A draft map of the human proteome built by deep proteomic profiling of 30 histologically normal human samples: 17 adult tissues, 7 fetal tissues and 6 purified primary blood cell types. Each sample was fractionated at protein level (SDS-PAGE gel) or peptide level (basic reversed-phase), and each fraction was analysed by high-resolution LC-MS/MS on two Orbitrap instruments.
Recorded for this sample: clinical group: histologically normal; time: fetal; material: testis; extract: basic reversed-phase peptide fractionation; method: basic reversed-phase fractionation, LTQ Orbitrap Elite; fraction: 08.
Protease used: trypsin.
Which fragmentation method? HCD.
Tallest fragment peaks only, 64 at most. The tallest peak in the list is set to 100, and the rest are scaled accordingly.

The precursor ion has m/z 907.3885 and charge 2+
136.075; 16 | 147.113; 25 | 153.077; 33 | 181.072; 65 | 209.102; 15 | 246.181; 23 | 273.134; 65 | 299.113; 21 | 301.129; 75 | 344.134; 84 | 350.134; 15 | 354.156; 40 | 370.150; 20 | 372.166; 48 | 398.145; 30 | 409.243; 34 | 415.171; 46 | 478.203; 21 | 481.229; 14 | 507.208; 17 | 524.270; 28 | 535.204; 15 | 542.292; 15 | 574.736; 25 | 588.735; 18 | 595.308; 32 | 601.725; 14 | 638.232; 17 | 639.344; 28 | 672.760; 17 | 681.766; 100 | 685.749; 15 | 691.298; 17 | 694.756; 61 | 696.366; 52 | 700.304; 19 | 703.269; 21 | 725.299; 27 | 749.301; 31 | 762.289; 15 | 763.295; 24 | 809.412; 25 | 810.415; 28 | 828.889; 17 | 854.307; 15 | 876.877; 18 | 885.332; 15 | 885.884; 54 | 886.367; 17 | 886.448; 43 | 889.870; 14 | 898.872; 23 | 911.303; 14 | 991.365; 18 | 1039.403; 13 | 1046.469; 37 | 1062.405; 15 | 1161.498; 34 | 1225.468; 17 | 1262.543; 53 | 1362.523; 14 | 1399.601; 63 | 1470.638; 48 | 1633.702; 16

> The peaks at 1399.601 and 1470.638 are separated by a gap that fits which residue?
Gap of 71.037 observed, consistent with residue mass 71.037 for alanine (A).

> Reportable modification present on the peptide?
Yes. To be listed: carbamylation on the N-terminus and carbamidomethylation on C7.

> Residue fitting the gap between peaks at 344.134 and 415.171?
The peaks are 71.037 apart, matching alanine (A) with residue mass 71.037.

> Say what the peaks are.
147.113 y1, 246.181 y2, 409.243 y3, 524.270 y4, 595.308 y5, 1046.469 y9, 1161.498 y10, 1262.543 y11, 1399.601 y12, 700.304 y12(2+), 1470.638 y13, 1633.702 y14, 181.072 b1, 344.134 b2, 415.171 b3, 703.269 b12(2+), 691.298 y12-18(2+), 153.077 a1, 898.872 p-17(2+), 350.134 int(ADY), 372.166 int(YAH), 478.203 int(PGHAD), 136.075 immonium Y

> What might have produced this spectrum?
(+43.01)-HYAHTDC(+57.02)PGHADYVK (confident, 99%)

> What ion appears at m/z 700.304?
Ion: y12(2+). m/z: 700.304. Corresponds to the last 12 residues (HTDCPGHADYVK), charge 2+.